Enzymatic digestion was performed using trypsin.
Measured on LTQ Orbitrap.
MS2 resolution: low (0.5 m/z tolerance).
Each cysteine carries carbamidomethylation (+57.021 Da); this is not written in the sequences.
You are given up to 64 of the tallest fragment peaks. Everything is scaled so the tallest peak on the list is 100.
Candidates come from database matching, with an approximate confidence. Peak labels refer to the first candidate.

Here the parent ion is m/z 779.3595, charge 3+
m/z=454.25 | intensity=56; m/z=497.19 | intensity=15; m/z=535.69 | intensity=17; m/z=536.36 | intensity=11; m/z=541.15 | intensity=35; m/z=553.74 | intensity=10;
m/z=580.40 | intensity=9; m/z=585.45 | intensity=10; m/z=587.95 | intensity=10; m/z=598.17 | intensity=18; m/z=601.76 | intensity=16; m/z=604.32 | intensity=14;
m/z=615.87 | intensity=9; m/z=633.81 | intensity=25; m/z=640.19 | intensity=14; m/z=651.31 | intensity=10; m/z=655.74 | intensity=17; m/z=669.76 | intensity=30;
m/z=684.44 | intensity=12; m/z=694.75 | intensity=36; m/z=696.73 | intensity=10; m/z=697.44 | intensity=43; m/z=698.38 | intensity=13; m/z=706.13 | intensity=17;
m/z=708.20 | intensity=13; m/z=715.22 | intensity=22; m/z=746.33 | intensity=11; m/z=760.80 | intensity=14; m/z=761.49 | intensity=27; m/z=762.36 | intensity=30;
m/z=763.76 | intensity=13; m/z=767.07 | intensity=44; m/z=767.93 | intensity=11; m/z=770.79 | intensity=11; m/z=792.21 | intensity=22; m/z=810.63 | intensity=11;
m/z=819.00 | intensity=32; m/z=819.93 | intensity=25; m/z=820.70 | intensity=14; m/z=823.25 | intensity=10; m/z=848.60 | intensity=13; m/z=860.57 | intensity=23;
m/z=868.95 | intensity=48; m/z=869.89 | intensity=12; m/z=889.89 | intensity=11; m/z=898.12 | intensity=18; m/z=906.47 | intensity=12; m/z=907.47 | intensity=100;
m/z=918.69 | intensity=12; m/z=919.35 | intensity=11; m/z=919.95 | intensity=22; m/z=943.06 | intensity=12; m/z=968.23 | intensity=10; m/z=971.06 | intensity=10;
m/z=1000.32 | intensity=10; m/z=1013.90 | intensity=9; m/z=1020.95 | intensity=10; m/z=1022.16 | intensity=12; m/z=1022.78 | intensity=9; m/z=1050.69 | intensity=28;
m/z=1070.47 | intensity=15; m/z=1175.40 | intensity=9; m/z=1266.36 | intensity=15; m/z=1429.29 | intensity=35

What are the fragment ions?
907.47 -> y8 | 454.25 -> y8²⁺ | 697.44 -> y6 | 541.15 -> y4 | 1429.29 -> b12 | 633.81 -> b11²⁺ | 715.22 -> b12²⁺ | 792.21 -> b7 | 535.69 -> y9²⁺ | 1266.36 -> b11 | 1070.47 -> y9 | 640.19 -> y5 | 698.38 -> y6 isotope | 763.76 -> b13²⁺ or y13-H2O²⁺ | 708.20 -> y12²⁺ | 553.74 -> b10²⁺ | 651.31 -> y11²⁺ | 615.87 -> y10²⁺ | 1013.90 -> b18²⁺

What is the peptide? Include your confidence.
IFSGCNIENACYPLGVCAER[Label:13C(6)] (very strong)

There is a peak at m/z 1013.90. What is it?
Assignment for m/z 1013.90: b18²⁺, i.e. the first 18 residues (IFSGCNIENACYPLGVCA), charge 2+.